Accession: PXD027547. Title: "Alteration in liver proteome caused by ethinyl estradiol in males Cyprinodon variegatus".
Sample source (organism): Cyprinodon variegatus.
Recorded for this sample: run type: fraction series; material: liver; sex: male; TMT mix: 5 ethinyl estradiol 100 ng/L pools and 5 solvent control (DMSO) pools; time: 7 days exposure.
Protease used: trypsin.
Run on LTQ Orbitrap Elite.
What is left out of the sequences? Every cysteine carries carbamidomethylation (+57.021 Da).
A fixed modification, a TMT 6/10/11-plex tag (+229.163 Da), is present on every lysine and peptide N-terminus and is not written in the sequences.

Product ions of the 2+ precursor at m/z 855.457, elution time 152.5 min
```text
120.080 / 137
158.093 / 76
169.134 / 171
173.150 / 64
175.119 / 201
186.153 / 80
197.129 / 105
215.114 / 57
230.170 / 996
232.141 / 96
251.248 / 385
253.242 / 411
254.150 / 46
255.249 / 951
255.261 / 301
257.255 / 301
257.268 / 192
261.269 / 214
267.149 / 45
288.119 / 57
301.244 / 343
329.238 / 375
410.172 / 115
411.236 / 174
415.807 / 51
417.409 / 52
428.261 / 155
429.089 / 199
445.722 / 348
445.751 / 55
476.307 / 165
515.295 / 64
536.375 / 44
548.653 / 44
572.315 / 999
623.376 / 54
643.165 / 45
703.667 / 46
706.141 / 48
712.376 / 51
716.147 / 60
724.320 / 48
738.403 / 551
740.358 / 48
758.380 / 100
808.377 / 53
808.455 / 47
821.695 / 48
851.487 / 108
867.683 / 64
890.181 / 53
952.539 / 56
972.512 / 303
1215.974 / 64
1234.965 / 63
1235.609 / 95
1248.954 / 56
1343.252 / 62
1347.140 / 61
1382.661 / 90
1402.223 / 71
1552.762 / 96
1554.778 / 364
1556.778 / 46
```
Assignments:
m/z 175.119: y1 +R
m/z 232.141: y2 +G
m/z 428.261: y4 +PV
m/z 515.295: y5 +S
m/z 572.315: y6 +G
m/z 758.380: y8 +AD
m/z 972.512: y10 +IT
m/z 329.238: b1 +V
m/z 476.307: b2 +F
m/z 623.376: b3 +F
m/z 738.403: b4 +D
m/z 851.487: b5 +I
m/z 952.539: b6 +T
m/z 158.093: y1-NH3
m/z 215.114: y2-NH3
m/z 411.236: y4-NH3
m/z 301.244: a1
m/z 254.150: int PVG
m/z 288.119: int TAD
m/z 410.172: int FFD
m/z 120.080: immonium F
m/z 230.170: intact tag
What it could be:
  VFFDITADGSPVGR (confidence 99%)
PTMs: only the fixed ones
Chemical formula: C75[13C]4H121N18[15N]O23
Share of listed intensity explained: 48%
Bonds covered: 11 of 13
Protein match: Peptidyl-prolyl cis-trans isomerase (A0A3Q2CMC8)
Protein positions: 6-19
Protein's organism: Cyprinodon variegatus
Neutral mass: 1708.899 Da
Stretches of unproven order: A7-D8, P11-V12